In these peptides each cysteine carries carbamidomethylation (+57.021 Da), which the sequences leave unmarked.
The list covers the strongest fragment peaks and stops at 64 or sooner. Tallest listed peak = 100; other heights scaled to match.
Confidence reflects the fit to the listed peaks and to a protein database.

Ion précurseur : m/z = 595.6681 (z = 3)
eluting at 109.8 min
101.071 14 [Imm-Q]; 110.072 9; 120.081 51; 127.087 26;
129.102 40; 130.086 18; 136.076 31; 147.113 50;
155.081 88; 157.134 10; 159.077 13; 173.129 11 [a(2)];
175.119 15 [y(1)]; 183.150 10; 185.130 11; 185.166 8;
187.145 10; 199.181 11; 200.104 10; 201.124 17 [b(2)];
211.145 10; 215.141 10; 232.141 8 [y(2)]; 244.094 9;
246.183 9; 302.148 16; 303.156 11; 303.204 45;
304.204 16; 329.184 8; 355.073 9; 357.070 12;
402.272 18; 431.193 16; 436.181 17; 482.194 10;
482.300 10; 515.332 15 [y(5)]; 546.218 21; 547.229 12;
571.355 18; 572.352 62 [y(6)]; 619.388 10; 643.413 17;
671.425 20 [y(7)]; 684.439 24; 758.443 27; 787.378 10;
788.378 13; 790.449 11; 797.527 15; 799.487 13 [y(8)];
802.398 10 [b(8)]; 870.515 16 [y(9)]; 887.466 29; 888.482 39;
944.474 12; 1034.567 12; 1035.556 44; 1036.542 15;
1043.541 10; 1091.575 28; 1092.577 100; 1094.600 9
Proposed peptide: LSDISGQTLAQVGGIIGR [90%]
Modified residues: none
Formula: C76H133N23O26
Share of listed intensity explained: 15%
Residues the ladder does not order: L1-S2, D3-T8, G14-I16

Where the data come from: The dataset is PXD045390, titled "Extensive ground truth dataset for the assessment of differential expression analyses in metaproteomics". Proteolysis was carried out with trypsin. The instrument was Orbitrap Exploris 480, and the fragmentation method was HCD.